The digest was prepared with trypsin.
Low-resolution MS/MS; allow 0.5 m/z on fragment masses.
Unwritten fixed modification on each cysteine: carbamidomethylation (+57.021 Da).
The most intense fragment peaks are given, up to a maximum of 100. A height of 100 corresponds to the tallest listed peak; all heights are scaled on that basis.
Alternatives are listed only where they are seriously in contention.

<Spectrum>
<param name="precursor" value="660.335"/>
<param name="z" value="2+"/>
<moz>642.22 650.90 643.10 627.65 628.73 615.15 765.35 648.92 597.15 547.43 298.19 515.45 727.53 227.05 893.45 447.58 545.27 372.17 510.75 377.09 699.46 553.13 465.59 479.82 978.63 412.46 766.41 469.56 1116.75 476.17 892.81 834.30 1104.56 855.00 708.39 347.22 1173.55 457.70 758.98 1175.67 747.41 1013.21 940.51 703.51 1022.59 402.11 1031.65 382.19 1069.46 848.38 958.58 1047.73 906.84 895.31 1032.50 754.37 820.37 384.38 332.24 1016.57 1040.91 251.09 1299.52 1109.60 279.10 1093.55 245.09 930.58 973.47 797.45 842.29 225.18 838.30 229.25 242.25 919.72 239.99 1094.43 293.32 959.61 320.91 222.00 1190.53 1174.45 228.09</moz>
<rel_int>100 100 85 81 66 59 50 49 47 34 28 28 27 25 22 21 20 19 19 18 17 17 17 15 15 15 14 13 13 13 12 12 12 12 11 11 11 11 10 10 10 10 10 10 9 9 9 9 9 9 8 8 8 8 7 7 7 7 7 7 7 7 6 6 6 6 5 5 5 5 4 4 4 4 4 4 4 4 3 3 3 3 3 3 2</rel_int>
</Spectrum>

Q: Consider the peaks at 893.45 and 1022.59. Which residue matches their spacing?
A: Delta = 129.14; match: glutamate (E) (residue mass 129.04).

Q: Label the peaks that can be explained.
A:
  227.05 b2
  298.19 b3
  332.24 y3
  447.58 y8^2+
  547.43 y10^2+
  650.90 p-H2O^2+
  708.39 y6
  727.53 b7
  747.41 y7-H2O
  765.35 y7
  766.41 y7 iso1
  893.45 y8
  1022.59 y9
  1093.55 y10
  1094.43 y10 iso1
  1173.55 b11
  1174.45 b11 iso1

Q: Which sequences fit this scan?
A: LLAEKGDM[Oxidation]NNAK (very strong, 99%)

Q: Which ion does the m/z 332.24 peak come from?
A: The identity of the m/z 332.24 peak is y3: the last 3 residues (NAK), charge 1+.

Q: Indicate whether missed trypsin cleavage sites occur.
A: 1 altogether: after K5.